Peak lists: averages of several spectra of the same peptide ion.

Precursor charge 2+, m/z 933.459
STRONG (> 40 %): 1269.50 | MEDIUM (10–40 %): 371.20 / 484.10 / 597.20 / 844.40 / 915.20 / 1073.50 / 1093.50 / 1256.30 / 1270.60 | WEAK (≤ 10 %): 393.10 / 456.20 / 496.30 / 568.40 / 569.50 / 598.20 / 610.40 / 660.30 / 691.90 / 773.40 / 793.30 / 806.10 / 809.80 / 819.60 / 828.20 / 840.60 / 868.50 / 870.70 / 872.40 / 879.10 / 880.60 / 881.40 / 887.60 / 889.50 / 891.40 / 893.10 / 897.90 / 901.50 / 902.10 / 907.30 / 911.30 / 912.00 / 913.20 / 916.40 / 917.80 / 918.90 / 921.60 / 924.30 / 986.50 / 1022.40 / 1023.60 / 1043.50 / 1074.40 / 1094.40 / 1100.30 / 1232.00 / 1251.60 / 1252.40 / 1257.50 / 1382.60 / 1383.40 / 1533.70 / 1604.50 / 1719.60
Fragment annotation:
y4: 496.30
y5 +N: 610.40
y6 +Y: 773.40
y7 +A: 844.40
y8 +A: 915.20
y9 +A: 986.50
y10 +S: 1073.50
y12 +PV: 1269.50
y13 +I: 1382.60
y13^2+: 691.90
b3 +Q[Gln->pyro-Glu]VC[Carbamidomethyl]: 371.20
b4 +I: 484.10
b5 +I: 597.20
b7 +PV: 793.30
b10 +SAA: 1022.40
b11 +A: 1093.50
b12 +Y: 1256.30
b14 +NY: 1533.70
b15 +A: 1604.50
b16 +D: 1719.60
y12-18: 1251.60
y12-17: 1252.40
a4: 456.20
b5 isotope: 598.20
b10 isotope: 1023.60
y10 isotope: 1074.40
b11 isotope: 1094.40
b12 isotope: 1257.50
y12 isotope: 1270.60
y13 isotope: 1383.40
Matches: {"Q[Gln->pyro-Glu]VC[Carbamidomethyl]IIPVSAAAYNYADK": 0.99}
Theoretical neutral mass: 1864.9029 Da | Share of listed intensity explained: 70% | Backbone bonds with an ion: 13 of 16 | Order not fixed by the main ion series: Q1-C3, P6-V7

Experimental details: Taxonomy: Schizosaccharomyces pombe. The fragmentation method was CID. Fragment masses are of low resolution, good to about 0.5 m/z.